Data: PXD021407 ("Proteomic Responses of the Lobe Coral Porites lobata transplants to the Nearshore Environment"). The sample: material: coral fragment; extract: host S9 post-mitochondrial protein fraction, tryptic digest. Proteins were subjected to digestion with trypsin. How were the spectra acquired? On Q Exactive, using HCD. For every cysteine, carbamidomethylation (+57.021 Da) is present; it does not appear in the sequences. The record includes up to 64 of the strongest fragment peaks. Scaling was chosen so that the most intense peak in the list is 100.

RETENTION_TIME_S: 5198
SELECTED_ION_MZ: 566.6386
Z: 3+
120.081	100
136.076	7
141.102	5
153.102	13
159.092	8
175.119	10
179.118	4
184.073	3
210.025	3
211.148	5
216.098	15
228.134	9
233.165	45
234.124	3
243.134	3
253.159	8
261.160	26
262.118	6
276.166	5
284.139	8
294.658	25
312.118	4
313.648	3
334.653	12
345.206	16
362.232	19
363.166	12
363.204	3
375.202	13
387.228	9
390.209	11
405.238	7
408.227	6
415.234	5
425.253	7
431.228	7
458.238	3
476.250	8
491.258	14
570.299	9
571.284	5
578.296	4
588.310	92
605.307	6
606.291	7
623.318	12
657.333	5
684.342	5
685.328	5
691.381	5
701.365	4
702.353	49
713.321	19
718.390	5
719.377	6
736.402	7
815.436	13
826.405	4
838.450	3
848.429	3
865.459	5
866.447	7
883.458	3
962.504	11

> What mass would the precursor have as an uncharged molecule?
Neutral mass: 1696.894 Da; formula: (m/z − 1.00728) × 3.

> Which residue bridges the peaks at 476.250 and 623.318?
The gap equals 147.068 and corresponds to phenylalanine (F), which has a residue mass of 147.068.

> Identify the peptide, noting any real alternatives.
FLTNFLFINPTNTR
Match probability: 0.99

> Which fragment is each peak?
imm(F) (120.081) | y5 (588.310) | y6 (702.353) | a2 (233.165) | b2 (261.160) | y5++ (294.658) | internal TN (216.098) | y4 (491.258) | internal NFL (375.202) | y7 (815.436) | internal TNF (363.166) | b5 (623.318) | y3 (390.209) | y8 (962.504) | y1 (175.119) | internal IN (228.134) | y5-H2O (570.299) | b4 (476.250) | b5-NH3 (606.291) | b7-NH3 (866.447) | b6 (736.402) | y12++ (719.377) | internal FLF (408.227) | internal NF (262.118) | b5-H2O (605.307) | b7-H2O (865.459) | y2 (276.166) | y6-NH3 (685.328) | b6-H2O (718.390) | y6-H2O (684.342) | y5-NH3 (571.284) | internal NF-CO (234.124) | b4-H2O (458.238)

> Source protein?
VWFA domain-containing protein (PLOB_00043972, A0ABN8PIT9), residues 65 to 78.